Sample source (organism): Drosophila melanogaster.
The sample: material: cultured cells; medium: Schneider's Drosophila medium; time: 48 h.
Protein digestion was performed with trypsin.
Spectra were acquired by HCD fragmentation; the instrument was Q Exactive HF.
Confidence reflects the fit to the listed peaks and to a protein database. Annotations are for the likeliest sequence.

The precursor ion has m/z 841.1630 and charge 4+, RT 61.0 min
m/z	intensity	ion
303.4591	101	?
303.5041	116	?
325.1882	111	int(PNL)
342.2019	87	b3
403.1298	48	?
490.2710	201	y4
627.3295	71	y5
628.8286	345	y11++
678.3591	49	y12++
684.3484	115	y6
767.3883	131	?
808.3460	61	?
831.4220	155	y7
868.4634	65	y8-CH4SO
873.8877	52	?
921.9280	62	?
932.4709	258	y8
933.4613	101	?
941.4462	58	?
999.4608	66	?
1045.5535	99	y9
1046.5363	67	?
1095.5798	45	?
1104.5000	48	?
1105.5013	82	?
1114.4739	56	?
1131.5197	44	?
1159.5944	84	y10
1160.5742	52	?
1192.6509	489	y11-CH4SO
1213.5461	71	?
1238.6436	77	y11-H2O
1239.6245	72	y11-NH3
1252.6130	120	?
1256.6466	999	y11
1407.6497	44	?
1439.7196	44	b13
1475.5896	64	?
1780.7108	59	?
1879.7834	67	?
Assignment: LLDNGADYLHLDVM(ox)DGTFVPNLTFGHPM(ox)VK
Estimated confidence: 90%
PTMs: oxidation on M14 and oxidation on M28 | Elemental formula: C151H229N37O46S2 | Calculated monoisotopic mass: 3360.6159 Da | Precursor mass error: +2.1 ppm | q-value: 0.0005 | From protein: Ribulose-phosphate 3-epimerase (Rpe, Q95RV5) | Taxon: Drosophila melanogaster | Measured neutral mass: 3360.623 Da